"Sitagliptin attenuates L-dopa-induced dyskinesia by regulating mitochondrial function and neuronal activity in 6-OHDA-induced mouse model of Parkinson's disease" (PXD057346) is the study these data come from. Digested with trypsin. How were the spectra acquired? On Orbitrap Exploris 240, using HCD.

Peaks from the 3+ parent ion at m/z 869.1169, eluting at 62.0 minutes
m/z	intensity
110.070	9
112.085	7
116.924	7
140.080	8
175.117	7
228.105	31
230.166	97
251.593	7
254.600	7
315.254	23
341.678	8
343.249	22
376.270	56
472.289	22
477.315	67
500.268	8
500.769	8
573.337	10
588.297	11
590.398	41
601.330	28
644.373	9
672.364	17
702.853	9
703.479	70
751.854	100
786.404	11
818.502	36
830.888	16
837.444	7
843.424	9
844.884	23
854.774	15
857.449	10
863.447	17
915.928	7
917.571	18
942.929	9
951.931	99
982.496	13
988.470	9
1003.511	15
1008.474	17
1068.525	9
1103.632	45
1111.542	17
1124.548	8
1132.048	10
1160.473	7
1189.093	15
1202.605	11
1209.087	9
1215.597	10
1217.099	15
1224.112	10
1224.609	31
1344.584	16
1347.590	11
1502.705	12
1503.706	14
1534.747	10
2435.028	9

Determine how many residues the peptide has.
20 amino acid residues.

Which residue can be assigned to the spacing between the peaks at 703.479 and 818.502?
The interval measures 115.023 and matches aspartate (D), residue mass 115.027.

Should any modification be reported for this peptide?
Affirmative: a TMT 6/10/11-plex tag on the N-terminus and a TMT 6/10/11-plex tag on K20.

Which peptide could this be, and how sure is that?
[TMT6plex]-IEEANGRETTGDGEVDLLTK[TMT6plex] (99%)

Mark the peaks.
751.854 -> b12++, 951.931 -> b16++, 230.166 -> cleaved tag, 703.479 -> y4+, 477.315 -> y2+, 376.270 -> y1+, 1103.632 -> y8+, 590.398 -> y3+, 818.502 -> y5+, 601.330 -> b3+, 315.254 -> a1+, 844.884 -> b14++, 472.289 -> b2+, 343.249 -> b1+, 917.571 -> y6+, 1111.542 -> b8-NH3+, 672.364 -> b4+, 863.447 -> prec-NH3+++, 1008.474 -> b17++, 1503.706 -> b12+ 13C, 982.496 -> b7-NH3+, 1502.705 -> b12+, 786.404 -> b5+, 1132.048 -> y19++, 573.337 -> a3+, 942.929 -> b16-H2O++, 843.424 -> b6+, 644.373 -> a4+, 500.769 -> b7++ 13C, 500.268 -> b7++, 112.085 -> immonium R-NH3

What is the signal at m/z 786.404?
Identity of m/z 786.404: b5+ - the first 5 residues (IEEAN), charge 1+.

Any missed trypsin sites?
The count is 1, after R7.

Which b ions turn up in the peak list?
b1, b2, b3, b4, b5, b6, b7, b12, b14, b16 and b17.